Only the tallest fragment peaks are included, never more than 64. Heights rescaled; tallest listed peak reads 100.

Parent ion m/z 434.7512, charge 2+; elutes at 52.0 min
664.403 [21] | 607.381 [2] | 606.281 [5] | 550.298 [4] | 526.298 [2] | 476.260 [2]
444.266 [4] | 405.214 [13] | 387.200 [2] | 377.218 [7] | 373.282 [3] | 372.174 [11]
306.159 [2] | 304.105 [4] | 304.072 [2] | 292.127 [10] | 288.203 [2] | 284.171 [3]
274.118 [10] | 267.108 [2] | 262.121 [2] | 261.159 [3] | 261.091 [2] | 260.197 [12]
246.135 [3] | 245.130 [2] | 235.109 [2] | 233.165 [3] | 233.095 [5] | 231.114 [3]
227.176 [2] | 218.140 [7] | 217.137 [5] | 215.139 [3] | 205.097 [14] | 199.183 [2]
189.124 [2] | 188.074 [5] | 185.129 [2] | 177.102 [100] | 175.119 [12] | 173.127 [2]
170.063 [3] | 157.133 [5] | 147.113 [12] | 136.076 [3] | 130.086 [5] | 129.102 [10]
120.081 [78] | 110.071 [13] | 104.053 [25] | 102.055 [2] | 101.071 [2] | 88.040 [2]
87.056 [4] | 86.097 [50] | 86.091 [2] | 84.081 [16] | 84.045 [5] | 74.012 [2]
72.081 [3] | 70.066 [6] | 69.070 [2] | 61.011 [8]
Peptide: GFGSFIIK
Confidence: 98%
PTMs: none; Formula: C43H65N9O10; Share of listed intensity explained: 66%; Bond coverage: 5 of 7; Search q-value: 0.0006
Identified fragments:
147.11: y(1)
260.20: y(2)
373.28: y(3)
607.38: y(5)
664.40: y(6)
205.10: b(2)
262.12: b(3)
129.10: y(1)-H2O
130.09: y(1)-NH3
177.10: a(2)
199.18: internal II-CO
227.18: internal II
233.17: internal FI-CO
235.11: internal SF
261.16: internal FI
274.12: internal FGS-H2O
292.13: internal FGS
405.21: internal GSFI
84.08: imm K-NH3
86.10: imm L/I
120.08: imm F

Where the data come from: Origin (species): Maribacter sp. MAR_2009_72. The proteins had been digested by trypsin. MS2 spectra: HCD, acquired on Q Exactive HF.